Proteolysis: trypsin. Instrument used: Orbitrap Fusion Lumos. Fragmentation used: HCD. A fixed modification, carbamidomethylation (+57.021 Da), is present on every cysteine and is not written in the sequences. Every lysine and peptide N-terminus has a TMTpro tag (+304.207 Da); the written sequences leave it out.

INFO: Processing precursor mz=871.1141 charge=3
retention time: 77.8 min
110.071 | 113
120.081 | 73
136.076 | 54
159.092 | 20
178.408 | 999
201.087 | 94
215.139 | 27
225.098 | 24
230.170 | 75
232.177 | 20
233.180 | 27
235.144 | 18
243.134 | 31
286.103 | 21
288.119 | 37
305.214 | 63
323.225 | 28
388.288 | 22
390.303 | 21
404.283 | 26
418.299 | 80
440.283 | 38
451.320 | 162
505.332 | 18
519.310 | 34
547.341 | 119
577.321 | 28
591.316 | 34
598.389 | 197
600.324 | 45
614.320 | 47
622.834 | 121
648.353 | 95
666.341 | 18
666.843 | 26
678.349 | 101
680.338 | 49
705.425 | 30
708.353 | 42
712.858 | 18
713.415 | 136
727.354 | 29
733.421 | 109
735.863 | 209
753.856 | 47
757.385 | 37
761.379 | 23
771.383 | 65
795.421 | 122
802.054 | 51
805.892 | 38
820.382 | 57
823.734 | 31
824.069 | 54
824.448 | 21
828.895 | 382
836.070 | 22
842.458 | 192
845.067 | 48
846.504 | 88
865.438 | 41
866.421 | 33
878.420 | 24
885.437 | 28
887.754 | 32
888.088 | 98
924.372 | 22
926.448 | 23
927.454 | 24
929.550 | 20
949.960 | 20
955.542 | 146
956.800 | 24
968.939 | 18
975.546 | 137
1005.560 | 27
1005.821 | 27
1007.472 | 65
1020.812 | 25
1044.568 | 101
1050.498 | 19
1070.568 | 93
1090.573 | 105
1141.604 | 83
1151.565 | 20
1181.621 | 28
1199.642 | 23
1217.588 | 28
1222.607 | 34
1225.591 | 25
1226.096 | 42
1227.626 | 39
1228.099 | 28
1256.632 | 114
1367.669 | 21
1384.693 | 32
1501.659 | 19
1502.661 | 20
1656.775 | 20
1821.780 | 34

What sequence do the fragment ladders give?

For precursor m/z 871.1141 and charge 3+: neutral mass 2610.320 Da.

Start at 19.018 (water plus a proton) and follow the y series from the C-terminus:
y1 451.320: +432.302 = K(+304.21)
y2 598.389: +147.069 = F
y3 713.415: +115.026 = D
y4 842.458: +129.043 = E
y5 955.542: +113.084 = L/I
y6 1070.568: +115.026 = D
y7 1141.604: +71.036 = A
y8 1256.632: +115.028 = D
y9 1384.693: +128.061 = Q
The last y ion falls 1226.63 short of MH+, which corresponds to an unassigned stretch

Starting from a proton (1.007), the b series reads from the N-terminus:
b1 418.299: +417.292 = L/I with the terminal +304.21
b2 547.341: +129.042 = E
b3 733.421: +186.080 = W
b4 846.504: +113.083 = L/I
b5 975.546: +129.042 = E
b6 1090.573: +115.027 = perhaps D
b7 1227.626: +137.053 = H
b(n) 1656.775: +429.149 = an unassigned stretch

Partial sequence: LEWLE[115.027]HQDADLEDFK. Each L may be isoleucine.

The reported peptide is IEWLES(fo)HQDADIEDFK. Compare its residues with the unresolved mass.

The gap of 115.027 is S(fo), calculated 115.027.
Whole peptide: calculated 2610.310 Da, measured 2610.320.

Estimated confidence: fairly confident, 90%
Matched peaks:
y1	451.320
y2	598.389
y3	713.415
y4	842.458
y5	955.542
y6	1070.568
y7	1141.604
y8	1256.632
y9	1384.693
y10++	761.379
b1	418.299
b2	547.341
b3	733.421
b4	846.504
b5	975.546
b6	1090.573
b7	1227.626
b7++	614.320
b8++	678.349
b9++	735.863
b10++	771.383
b11	1656.775
b11++	828.895
b12++	885.437
b13++	949.960
b14++	1007.472
y4-H2O	824.448
y9-NH3	1367.669
b9-NH3++	727.354
b11-NH3++	820.382
a1	390.303
a3	705.425
a7	1199.642
precursor-NH3+++	865.438
int(LE-CO)	215.139
int(LE)	243.134
immonium H	110.071
immonium F	120.081
immonium W	159.092
tag ion	305.214